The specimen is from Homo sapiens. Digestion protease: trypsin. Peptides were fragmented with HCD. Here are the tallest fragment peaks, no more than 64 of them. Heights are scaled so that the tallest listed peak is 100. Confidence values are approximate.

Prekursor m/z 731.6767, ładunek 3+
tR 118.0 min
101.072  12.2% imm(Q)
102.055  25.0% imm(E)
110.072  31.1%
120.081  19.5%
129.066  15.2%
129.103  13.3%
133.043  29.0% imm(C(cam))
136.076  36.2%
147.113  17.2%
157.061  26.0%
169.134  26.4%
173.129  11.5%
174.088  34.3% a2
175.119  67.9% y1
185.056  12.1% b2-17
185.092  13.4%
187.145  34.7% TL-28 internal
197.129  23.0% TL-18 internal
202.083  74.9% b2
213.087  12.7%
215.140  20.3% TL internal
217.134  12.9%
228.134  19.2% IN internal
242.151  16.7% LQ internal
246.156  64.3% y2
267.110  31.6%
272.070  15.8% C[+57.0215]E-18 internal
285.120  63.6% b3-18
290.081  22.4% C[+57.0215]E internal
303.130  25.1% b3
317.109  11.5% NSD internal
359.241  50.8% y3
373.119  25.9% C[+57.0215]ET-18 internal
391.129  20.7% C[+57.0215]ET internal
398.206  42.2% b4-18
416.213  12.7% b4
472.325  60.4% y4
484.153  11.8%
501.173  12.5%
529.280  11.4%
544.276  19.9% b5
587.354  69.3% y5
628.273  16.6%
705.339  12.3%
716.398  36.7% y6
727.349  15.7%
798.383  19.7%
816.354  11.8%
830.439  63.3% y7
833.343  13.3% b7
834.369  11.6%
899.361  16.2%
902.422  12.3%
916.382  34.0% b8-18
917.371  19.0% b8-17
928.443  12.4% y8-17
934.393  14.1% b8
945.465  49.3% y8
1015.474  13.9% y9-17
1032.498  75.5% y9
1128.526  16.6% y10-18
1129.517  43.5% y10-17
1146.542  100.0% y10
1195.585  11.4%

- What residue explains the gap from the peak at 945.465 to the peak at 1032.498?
  The gap comes to 87.033. The residue that fits is serine (S), residue mass 87.032.

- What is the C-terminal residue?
  The residue is arginine (R).

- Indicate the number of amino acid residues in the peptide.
  19 residues long.

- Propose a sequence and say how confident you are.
  NSTLQC[+57.0215]ETINSDNEDLLAR (confidence 0.99)

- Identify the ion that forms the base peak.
  For m/z 1146.542, the assignment is y10: the last 10 residues (NSDNEDLLAR), charge 1+.

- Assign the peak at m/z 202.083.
  What appears at m/z 202.083 is b2, namely the first 2 residues (NS), charge 1+.

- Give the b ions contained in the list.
  b2, b3, b4, b5, b7 and b8.

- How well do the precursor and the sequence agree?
  The calculated m/z equals 731.6745; accordingly, the error equals +3.1 ppm.